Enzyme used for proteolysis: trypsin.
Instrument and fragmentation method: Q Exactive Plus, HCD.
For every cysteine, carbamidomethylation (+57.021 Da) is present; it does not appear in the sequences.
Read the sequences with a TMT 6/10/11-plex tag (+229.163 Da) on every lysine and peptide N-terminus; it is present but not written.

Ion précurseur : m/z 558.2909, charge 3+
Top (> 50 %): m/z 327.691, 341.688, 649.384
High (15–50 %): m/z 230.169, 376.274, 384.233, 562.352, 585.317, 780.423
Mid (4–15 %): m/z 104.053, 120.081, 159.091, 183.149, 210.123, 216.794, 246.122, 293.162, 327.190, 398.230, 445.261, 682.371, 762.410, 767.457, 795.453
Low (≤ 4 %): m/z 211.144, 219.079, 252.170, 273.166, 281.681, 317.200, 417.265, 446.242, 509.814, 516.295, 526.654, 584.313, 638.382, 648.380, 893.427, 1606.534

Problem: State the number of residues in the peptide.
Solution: Its length is 11 residues.

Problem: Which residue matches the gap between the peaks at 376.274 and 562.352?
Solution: The two peaks differ by 186.078; this matches tryptophan (W), residue mass 186.079.

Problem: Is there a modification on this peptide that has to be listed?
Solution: Affirmative: phosphorylation on S5.

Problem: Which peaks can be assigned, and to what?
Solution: 649.384 -> y3, 585.317 -> b5-H3PO4, 376.274 -> y1, 562.352 -> y2, 780.423 -> y4, 230.169 -> tag ion, 445.261 -> b3, 795.453 -> b7-H3PO4, 104.053 -> Imm-M, 159.091 -> Imm-W, 682.371 -> b6-H3PO4, 183.149 -> internal PL-CO, 762.410 -> y4-H2O, 417.265 -> a3, 219.079 -> internal MS, 211.144 -> internal PL, 893.427 -> b7, 317.200 -> b1, 281.681 -> y2²⁺, 516.295 -> b4, 273.166 -> y2-NH3²⁺

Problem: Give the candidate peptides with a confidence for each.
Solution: SGAAS[Phospho]PLMSWK (very strong)

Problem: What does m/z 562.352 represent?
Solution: The peak at m/z 562.352 is the ion y2, which here means the last 2 residues (WK), charge 1+.

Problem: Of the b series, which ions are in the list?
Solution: b1, b3, b4 and b7.

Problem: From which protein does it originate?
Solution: Uncharacterized protein isoform X1 (LOC100001114, A0AC58ISR3), residues 76 to 86.

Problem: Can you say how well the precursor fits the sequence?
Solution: Error +2.8 ppm vs. calculated m/z 558.2893.